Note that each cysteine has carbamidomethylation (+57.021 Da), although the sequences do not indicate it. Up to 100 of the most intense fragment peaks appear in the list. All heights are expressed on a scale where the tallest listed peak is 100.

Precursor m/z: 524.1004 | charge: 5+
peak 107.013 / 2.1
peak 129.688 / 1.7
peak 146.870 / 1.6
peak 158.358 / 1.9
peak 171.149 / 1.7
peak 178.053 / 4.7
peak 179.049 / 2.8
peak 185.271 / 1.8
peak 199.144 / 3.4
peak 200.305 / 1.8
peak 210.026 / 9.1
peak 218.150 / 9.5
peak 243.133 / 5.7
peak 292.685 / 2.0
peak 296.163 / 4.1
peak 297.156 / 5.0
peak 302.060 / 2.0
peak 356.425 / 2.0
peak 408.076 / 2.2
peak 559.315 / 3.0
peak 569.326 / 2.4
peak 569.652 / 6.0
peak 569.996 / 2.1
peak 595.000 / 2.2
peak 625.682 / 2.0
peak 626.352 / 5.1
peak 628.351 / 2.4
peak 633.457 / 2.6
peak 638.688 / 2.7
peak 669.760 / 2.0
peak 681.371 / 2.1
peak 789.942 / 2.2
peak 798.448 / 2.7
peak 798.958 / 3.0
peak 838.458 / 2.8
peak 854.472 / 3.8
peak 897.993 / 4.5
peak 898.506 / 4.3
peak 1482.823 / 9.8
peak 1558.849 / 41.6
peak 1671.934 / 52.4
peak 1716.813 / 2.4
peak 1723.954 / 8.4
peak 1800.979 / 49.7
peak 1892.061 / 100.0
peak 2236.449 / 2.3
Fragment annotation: 218.150 = y2, 628.351 = y11++, 1482.823 = y13, 798.448 = y14++, 1723.954 = y15, 897.993 = y16++, 1892.061 = y17, 199.144 = b2, 569.326 = b6, 626.352 = b7, 789.942 = y14-NH3++, 171.149 = a2, 297.156 = internal-PAQ
Rank 1: VVADIAGVPAQINIAEVRKPELDAK (0.90)
Modifications: none
Molecular formula: C116H198N32O36
Theoretical neutral mass: 2615.4647 Da
Precursor mass error: +0.4 ppm
Explained intensity: 40%
Protein's organism: Escherichia coli
Observed mass: 2615.466 Da

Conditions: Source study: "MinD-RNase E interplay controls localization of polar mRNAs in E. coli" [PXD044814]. The sample derives from Escherichia coli. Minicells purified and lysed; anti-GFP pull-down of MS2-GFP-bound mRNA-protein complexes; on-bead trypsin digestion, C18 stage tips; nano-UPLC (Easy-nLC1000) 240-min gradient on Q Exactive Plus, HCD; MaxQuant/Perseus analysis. Peptides were produced with trypsin as the protease. Instrument = Q Exactive Plus. Charge deconvolution was applied to those fragments whose charge was readable.